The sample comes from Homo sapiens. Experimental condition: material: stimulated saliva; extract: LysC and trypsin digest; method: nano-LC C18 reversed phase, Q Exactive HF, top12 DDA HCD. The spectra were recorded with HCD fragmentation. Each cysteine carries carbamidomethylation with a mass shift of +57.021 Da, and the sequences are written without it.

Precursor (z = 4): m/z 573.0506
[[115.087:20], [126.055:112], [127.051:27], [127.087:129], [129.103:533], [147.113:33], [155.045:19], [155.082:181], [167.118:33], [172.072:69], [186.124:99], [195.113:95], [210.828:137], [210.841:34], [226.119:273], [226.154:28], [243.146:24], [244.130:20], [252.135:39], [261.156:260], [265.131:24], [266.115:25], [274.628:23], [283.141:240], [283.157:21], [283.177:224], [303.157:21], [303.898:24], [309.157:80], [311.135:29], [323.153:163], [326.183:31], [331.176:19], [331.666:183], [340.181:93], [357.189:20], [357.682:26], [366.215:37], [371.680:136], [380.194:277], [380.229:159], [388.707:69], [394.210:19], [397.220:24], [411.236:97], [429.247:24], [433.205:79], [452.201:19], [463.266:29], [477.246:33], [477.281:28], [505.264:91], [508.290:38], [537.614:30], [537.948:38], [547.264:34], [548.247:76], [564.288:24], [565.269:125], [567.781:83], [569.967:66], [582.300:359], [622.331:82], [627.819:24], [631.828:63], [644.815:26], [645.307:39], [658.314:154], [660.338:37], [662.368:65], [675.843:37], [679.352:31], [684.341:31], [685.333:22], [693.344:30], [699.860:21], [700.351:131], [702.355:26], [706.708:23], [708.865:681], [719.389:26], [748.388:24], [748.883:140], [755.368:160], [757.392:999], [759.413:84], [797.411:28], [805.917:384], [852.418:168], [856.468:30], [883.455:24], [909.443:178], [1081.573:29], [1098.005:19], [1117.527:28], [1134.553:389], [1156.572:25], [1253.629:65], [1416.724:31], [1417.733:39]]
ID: GNKPQGPPPPGKPQGPPPQGDNK (firm)
Modifications: none
Elemental formula: C100H157N31O31
Monoisotopic mass: 2288.1662 Da
Precursor mass error: +3.1 ppm
Bond coverage: 16 of 22
Organism: Homo sapiens
Matched peaks:
  147.11 y1
  261.16 y2
  433.21 y4
  658.31 y6
  755.37 y7
  852.42 y8
  909.44 y9
  1134.55 y11
  567.78 y11++
  631.83 y12++
  660.34 y13++
  1416.72 y14
  708.87 y14++
  757.39 y15++
  505.26 y15+++
  805.92 y16++
  537.61 y16+++
  569.97 y17+++
  706.71 y21+++
  172.07 b2
  397.22 b4
  582.30 b6
  679.35 b7
  340.18 b7++
  388.71 b8++
  719.39 b15++
  129.10 y1-H2O
  243.15 y2-H2O
  244.13 y2-NH3
  1117.53 y11-NH3
  699.86 y14-H2O++
  700.35 y14-NH3++
  748.39 y15-H2O++
  748.88 y15-NH3++
  797.41 y16-NH3++
  155.05 b2-NH3
  283.14 b3-NH3
  380.19 b4-NH3
  564.29 b6-H2O
  565.27 b6-NH3
  331.18 b7-H2O++
  331.67 b7-NH3++
  477.25 b10-NH3++
  127.09 int(GP-CO)
  155.08 int(GP)
  167.12 int(PP-CO)
  186.12 int(GK)
  195.11 int(PP)
  226.12 int(PQ)
  226.15 int(KP)
  252.14 int(GPP)
  283.18 int(PGK)
  380.23 int(PPGK)
  411.24 int(KPQG)
  477.28 int(PPPGK)
  508.29 int(PGKPQ)
  537.95 y16+++ isotope
  1417.73 y14 isotope